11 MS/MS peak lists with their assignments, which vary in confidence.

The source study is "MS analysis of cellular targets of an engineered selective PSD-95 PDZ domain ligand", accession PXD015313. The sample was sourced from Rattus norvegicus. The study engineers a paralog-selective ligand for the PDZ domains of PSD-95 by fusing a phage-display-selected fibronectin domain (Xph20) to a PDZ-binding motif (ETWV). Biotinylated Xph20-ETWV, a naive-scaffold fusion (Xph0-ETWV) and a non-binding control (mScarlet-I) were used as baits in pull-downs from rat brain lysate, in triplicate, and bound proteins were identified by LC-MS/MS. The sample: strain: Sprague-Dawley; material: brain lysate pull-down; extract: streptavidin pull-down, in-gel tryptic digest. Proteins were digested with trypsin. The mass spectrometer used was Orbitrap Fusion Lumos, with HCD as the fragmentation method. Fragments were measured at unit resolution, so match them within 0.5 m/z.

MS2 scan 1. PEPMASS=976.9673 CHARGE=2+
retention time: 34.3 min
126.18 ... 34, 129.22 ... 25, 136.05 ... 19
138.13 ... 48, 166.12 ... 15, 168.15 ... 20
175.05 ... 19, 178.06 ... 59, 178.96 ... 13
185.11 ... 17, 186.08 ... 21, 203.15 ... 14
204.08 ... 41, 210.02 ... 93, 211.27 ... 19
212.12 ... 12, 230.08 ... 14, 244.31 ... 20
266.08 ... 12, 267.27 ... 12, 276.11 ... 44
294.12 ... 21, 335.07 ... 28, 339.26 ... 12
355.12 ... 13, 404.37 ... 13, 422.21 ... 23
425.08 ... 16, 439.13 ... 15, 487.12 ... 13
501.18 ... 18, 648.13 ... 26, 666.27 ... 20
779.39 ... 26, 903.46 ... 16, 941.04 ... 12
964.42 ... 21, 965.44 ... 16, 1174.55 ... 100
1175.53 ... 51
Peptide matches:
  [+27.9949]-HKQEDIPISGWAVEC[+57.0215]R, 85%
Annotation:
- 175.05: y1
- 335.07: y2
- 964.42: y8
- 1174.55: y10
- 166.12: b1
- 294.12: b2
- 422.21: b3
- 666.27: b5
- 779.39: b6
- 276.11: b2-H2O
- 648.13: b5-H2O
- 138.13: a1
- 266.08: a2
- 965.44: y8 M+1
- 1175.53: y10 M+1

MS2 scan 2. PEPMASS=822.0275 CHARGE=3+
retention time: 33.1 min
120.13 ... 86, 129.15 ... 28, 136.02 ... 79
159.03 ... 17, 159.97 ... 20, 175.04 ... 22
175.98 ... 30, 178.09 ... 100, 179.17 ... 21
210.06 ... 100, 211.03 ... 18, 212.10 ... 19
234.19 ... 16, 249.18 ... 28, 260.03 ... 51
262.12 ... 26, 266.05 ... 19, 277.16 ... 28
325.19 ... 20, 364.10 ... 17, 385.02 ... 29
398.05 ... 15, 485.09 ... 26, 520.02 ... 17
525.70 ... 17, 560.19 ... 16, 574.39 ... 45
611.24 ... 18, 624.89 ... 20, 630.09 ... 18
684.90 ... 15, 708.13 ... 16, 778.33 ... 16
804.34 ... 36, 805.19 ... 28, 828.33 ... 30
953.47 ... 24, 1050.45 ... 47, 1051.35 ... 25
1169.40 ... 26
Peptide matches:
  KPGDGDSFYSDFPPGGSADSASSSK via the M+1 peak, 90%
Annotation:
- 234.19: y2
- 953.47: y11
- 1050.45: y12
- 525.70: y12++
- 574.39: y13++
- 398.05: b4
- 804.34: b8
- 1169.40: b11
- 129.15: y1-H2O
- 266.05: b3-NH3
- 120.13: imm(F)
- 136.02: imm(Y)
- 1051.35: y12 M+1

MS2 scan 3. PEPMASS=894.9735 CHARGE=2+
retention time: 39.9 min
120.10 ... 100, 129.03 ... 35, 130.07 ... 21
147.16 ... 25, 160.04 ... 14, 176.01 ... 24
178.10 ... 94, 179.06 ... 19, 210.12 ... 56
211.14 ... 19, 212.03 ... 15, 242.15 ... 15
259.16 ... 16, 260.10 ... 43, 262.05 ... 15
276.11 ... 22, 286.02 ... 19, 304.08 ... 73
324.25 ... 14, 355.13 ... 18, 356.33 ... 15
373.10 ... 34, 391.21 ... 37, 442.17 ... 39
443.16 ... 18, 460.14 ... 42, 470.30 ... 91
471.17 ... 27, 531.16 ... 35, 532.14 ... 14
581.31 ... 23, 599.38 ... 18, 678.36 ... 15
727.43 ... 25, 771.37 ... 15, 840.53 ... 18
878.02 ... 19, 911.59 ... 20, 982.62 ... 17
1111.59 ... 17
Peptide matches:
  [+27.9949]-QFSSAEEAALKEPIIK, 90%
Annotation:
- 147.16: y1
- 260.10: y2
- 470.30: y4
- 599.38: y5
- 727.43: y6
- 840.53: y7
- 911.59: y8
- 982.62: y9
- 1111.59: y10
- 304.08: b2
- 391.21: b3
- 678.36: b6
- 242.15: y2-H2O
- 581.31: y5-H2O
- 286.02: b2-H2O
- 373.10: b3-H2O
- 460.14: b4-H2O
- 531.16: b5-H2O
- 129.03: a1
- 276.11: a2
- 120.10: imm(F)
- 471.17: y4 M+1

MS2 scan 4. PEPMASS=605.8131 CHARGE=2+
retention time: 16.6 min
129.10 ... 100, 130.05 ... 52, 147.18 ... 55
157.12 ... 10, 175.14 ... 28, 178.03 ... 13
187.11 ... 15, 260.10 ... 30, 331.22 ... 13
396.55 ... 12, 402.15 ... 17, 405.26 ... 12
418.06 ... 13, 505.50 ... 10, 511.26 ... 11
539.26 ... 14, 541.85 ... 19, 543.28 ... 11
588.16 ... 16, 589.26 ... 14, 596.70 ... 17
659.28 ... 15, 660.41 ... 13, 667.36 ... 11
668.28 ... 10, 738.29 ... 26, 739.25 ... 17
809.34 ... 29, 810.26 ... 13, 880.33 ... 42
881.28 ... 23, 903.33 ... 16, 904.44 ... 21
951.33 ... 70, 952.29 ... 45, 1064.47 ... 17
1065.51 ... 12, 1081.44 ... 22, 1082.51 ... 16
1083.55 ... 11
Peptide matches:
  GASH[+57.0215]EQAAAALK, 60%
  GASHE[+57.0215]QAAAALK, 10%
Too few site-determining ions to place the modification firmly.
Annotation, taking the likeliest candidate:
- 147.18: y1
- 260.10: y2
- 331.22: y3
- 402.15: y4
- 541.85: y10++
- 129.10: b2
- 539.26: b5
- 667.36: b6
- 738.29: b7
- 809.34: b8
- 405.26: b8++
- 880.33: b9
- 951.33: b10
- 1064.47: b11
- 511.26: a5
- 596.70: p-H2O++
- 810.26: b8 M+1
- 881.28: b9 M+1
- 952.29: b10 M+1
- 1065.51: b11 M+1

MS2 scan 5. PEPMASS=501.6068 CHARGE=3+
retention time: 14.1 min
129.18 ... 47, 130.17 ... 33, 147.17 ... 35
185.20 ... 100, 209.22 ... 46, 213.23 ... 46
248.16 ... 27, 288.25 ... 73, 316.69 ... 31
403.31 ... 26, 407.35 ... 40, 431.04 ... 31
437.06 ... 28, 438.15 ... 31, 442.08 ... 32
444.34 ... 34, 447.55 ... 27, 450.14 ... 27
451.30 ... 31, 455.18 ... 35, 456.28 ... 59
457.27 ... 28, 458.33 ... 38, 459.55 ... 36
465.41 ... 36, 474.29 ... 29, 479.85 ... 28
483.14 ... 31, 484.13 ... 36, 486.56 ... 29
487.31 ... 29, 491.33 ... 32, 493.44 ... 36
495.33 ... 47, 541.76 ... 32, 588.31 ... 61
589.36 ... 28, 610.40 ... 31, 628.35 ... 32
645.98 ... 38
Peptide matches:
  VIAHGKDH[+57.0215]PTAATK, 45%
  VIAHGK[+57.0215]DHPTAATK, 15%
  VIAH[+57.0215]GKDHPTAATK, 5%
  VIAHGKD[+57.0215]HPTAATK, 5%
Too few site-determining ions to place the modification firmly.
Annotation, taking the likeliest candidate:
- 147.17: y1
- 248.16: y2
- 491.33: y5
- 588.31: y6
- 541.76: y10++
- 610.40: y11++
- 645.98: y12++
- 213.23: b2
- 458.33: b8++
- 628.35: b12++
- 129.18: y1-H2O
- 474.29: y5-NH3
- 403.31: b4-H2O
- 185.20: a2
- 589.36: y6 M+1

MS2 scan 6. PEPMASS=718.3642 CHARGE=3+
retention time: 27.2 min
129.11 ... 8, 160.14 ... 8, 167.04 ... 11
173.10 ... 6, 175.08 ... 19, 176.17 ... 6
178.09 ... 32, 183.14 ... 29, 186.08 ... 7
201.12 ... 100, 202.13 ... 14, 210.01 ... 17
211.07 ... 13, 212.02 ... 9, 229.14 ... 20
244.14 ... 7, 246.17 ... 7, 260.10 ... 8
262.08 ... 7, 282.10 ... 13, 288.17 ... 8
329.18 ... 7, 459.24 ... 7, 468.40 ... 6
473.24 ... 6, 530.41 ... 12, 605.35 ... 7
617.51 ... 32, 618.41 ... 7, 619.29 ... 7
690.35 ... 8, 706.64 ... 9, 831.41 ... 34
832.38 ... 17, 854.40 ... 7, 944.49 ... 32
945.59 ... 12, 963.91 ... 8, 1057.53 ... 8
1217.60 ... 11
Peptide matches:
  EVAEQGKH[+57.0215]C[+57.0215]ILDVSANAVR, 60%
  EVAEQGK[+57.0215]HC[+57.0215]ILDVSANAVR, 10%
  EVAE[+57.0215]QGKHC[+57.0215]ILDVSANAVR, 5%
Too few site-determining ions to place the modification firmly.
Annotation, taking the likeliest candidate:
- 175.08: y1
- 173.10: y3++
- 459.24: y4
- 530.41: y5
- 617.51: y6
- 831.41: y8
- 944.49: y9
- 473.24: y9++
- 1057.53: y10
- 1217.60: y11
- 706.64: y12++
- 229.14: b2
- 605.35: b10++
- 282.10: b3-H2O
- 201.12: a2
- 618.41: y6 M+1
- 832.38: y8 M+1
- 945.59: y9 M+1

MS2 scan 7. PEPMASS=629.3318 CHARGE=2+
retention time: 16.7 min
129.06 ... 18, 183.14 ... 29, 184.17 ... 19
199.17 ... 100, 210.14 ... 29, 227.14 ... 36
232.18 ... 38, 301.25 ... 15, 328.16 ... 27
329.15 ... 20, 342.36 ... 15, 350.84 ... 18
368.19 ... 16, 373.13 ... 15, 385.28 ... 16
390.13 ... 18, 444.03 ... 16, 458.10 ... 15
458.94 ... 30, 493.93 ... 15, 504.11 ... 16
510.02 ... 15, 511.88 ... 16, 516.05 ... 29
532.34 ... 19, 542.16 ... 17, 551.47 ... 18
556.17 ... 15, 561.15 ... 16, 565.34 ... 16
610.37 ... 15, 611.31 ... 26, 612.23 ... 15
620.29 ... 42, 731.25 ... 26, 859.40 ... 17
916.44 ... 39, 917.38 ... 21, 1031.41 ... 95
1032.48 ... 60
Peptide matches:
  IIDGGAAQK[+57.0215]DGR, 60%
  IIDGGAAQKD[+57.0215]GR, 15%
Too few site-determining ions to place the modification firmly.
Annotation, taking the likeliest candidate:
- 232.18: y2
- 532.34: y4
- 731.25: y6
- 859.40: y8
- 916.44: y9
- 458.94: y9++
- 1031.41: y10
- 227.14: b2
- 342.36: b3
- 199.17: a2
- 620.29: p-H2O++
- 917.38: y9 M+1
- 1032.48: y10 M+1

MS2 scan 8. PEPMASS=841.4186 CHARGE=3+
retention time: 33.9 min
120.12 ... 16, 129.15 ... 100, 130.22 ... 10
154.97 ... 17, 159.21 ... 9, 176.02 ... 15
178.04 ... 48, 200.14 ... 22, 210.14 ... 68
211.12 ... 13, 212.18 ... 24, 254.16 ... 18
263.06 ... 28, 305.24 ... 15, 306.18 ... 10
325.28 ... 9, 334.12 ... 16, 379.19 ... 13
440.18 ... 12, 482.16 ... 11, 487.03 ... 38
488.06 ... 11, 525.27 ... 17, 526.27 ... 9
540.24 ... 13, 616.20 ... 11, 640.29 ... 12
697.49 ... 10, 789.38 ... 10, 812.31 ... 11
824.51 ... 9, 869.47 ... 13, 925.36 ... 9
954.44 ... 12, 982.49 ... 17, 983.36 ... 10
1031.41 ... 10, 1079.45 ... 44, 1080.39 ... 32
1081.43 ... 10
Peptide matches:
  FN[+0.9840]AKPGVIDSKGDIPGLGDDGYGTK, 90%
Annotation:
- 305.24: y3
- 525.27: y5
- 640.29: y6
- 812.31: y8
- 925.36: y9
- 982.49: y10
- 1079.45: y11
- 540.24: y11++
- 954.44: y19++
- 1031.41: y21++
- 263.06: b2
- 334.12: b3
- 616.20: b6
- 482.16: b14+++
- 129.15: y1-H2O
- 120.12: imm(F)
- 983.36: y10 M+1
- 1080.39: y11 M+1

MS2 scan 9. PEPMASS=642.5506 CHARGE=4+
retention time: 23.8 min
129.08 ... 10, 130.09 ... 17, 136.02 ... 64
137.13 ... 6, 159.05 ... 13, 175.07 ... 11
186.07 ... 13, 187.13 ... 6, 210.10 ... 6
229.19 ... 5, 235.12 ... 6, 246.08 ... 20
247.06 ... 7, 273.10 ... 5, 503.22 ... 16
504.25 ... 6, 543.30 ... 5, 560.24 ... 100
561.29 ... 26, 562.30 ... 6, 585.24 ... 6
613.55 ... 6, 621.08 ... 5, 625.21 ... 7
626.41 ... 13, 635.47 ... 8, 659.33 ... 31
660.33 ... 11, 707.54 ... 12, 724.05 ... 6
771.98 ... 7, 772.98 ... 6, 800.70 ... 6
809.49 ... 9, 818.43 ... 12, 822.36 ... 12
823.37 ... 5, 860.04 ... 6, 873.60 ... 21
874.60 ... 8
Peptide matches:
  NNYRNAH[+57.0215]SATTWSGQYVGGAEAR, 20%
  [+57.0215]-NNYRNAHSATTWSGQYVGGAEAR, 15%
Too few site-determining ions to place the modification firmly.
Annotation, taking the likeliest candidate:
- 175.07: y1
- 246.08: y2
- 503.22: y5
- 560.24: y6
- 659.33: y7
- 822.36: y8
- 818.43: y22+++
- 809.49: b14++
- 873.60: b15++
- 635.47: b11-H2O++
- 771.98: b13-H2O++
- 136.02: imm(Y)
- 159.05: imm(W)
- 561.29: y6 M+1
- 660.33: y7 M+1
- 823.37: y8 M+1

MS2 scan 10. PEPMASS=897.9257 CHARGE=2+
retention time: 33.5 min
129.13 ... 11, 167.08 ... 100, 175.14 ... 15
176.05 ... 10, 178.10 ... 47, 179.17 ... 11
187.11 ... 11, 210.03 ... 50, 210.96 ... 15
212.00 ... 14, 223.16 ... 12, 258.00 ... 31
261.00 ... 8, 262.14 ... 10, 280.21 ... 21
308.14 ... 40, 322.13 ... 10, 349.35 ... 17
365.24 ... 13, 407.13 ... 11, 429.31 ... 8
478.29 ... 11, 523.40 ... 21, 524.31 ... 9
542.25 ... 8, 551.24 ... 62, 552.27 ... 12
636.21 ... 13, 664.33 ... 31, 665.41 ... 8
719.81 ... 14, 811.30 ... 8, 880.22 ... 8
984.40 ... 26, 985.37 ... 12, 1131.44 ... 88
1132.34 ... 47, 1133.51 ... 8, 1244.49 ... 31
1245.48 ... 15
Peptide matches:
  ADAVH[+57.0215]LFSGSQFESSR, 90%
Annotation:
- 175.14: y1
- 262.14: y2
- 349.35: y3
- 478.29: y4
- 984.40: y9
- 1131.44: y10
- 1244.49: y11
- 719.81: y12++
- 187.11: b2
- 258.00: b3
- 551.24: b5
- 664.33: b6
- 811.30: b7
- 552.27: b5 M+1
- 665.41: b6 M+1
- 985.37: y9 M+1
- 1132.34: y10 M+1
- 1245.48: y11 M+1

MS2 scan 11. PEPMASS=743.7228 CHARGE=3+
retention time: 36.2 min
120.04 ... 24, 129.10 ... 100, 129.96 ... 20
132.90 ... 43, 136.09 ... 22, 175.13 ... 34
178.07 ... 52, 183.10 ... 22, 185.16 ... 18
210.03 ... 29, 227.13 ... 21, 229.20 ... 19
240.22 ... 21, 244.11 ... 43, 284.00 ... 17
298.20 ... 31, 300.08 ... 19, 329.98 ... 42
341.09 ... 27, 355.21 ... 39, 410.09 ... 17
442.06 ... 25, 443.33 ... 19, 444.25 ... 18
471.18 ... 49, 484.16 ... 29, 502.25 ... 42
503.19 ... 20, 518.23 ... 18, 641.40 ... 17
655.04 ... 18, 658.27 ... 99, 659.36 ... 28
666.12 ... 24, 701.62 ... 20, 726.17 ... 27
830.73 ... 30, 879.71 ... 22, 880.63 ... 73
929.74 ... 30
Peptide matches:
  N[+0.9840]QKVVEEAPSIFLDPETRR, 65%
  NQ[+0.9840]KVVEEAPSIFLDPETRR, 35%
Too few site-determining ions to place the modification firmly.
Annotation, taking the likeliest candidate:
- 175.13: y1
- 658.27: y5
- 329.98: y5++
- 666.12: y11++
- 701.62: y12++
- 830.73: y14++
- 929.74: y16++
- 244.11: b2
- 471.18: b4
- 641.40: y5-NH3
- 227.13: b2-NH3 or b4-H2O++
- 120.04: imm(F)
- 659.36: y5 M+1